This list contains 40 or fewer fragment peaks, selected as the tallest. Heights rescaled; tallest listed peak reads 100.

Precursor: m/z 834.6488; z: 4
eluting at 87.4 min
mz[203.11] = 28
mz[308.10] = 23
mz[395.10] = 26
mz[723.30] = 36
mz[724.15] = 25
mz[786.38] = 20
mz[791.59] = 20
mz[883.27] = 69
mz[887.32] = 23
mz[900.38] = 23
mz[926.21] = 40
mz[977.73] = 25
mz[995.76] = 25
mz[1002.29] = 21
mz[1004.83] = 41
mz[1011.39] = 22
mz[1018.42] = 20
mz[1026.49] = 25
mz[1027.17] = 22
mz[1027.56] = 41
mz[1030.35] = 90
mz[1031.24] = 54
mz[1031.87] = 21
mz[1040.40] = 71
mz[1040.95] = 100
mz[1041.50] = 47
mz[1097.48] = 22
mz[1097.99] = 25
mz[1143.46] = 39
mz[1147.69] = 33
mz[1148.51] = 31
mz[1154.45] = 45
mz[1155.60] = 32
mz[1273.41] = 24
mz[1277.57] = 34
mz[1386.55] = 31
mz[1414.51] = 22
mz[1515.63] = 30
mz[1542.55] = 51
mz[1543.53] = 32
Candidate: FC(+57.02)ADRPFLFFIQHGNTGAILFC(+57.02)GRFC(+57.02)SP, 0.90
Modified residues: carbamidomethylation on C2, carbamidomethylation on C22 and carbamidomethylation on C26
Bonds covered: 13 of 27
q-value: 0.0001
Peak assignments: 1040.95 b18(2+) | 1030.35 y8 | 883.27 y7 | 1031.24 y8+i | 1542.55 b12 | 1154.45 b9 | 1004.83 b17(2+) | 926.21 b15(2+) | 1143.46 y9 | 723.30 y6 | 1543.53 b12+i | 1155.60 b9+i | 203.11 y2 | 308.10 b2 | 1097.48 b19(2+) | 1414.51 b11 | 1031.87 b18-H2O(2+) or b18-NH3(2+) | 791.59 y14-H2O(2+) | 1018.42 y18(2+)

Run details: The protease here was trypsin. Precursors were fragmented using HCD. Expect fragment mass errors of up to 0.5 m/z.